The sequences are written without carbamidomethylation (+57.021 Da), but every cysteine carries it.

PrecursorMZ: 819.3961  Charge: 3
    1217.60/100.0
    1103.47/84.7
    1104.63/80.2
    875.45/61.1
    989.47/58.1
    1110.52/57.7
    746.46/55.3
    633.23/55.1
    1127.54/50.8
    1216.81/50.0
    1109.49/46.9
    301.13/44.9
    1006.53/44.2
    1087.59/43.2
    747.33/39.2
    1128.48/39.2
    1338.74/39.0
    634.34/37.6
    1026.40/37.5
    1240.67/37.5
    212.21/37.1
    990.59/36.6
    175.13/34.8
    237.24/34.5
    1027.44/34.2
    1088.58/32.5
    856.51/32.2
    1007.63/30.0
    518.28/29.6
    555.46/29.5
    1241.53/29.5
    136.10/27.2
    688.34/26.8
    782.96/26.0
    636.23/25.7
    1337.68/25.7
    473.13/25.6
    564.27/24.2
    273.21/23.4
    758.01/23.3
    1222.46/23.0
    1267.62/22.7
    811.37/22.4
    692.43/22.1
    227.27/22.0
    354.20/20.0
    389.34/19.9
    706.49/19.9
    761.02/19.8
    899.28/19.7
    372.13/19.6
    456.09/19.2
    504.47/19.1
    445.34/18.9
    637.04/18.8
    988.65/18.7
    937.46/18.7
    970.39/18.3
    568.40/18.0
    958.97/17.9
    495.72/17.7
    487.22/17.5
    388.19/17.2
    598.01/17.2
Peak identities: 175.13 (y(1)) | 389.34 (y(3)) | 518.28 (y(4)) | 633.23 (y(5)) | 746.46 (y(6)) | 875.45 (y(7)) | 989.47 (y(8)) | 1103.47 (y(9)) | 1216.81 (y(10)) | 473.13 (b(4)) | 636.23 (b(5)) | 1026.40 (b(8)) | 1127.54 (b(9)) | 564.27 (b(9) 2+) | 1240.67 (b(10)) | 970.39 (b(16) 2+) | 1109.49 (b(9)-H2O) | 1222.46 (b(10)-H2O) | 237.24 (a(2) or b(4) 2+) | 136.10 (imm. Y) | 990.59 (y(8) iso1) | 1128.48 (b(9) iso1) | 1241.53 (b(10) iso1)
Sequence: TYAHYFDQTIINNEIDETIR
Assignment confidence: 0.99
Alternative assignments: nothing close
Mods: none; Formula: C109H162N28O37; Monoisotopic mass: 2455.1656 Da; From protein: Peripheral plasma membrane protein CASK (caska, A0A8M6Z0S9); Position in protein: 924-943; Taxon: Danio rerio; Precursor neutral mass: 2455.166 Da; Residues the ladder does not order: T1-H4, F6-Q8, T18-I19

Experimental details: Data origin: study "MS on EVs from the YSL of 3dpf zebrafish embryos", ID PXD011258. Species: Danio rerio. Conditions of this sample: material: extracellular vesicles. Protein cleavage by trypsin. The spectra come from LTQ Orbitrap, and fragmentation was by HCD. Low-resolution MS/MS; allow 0.5 m/z on fragment masses.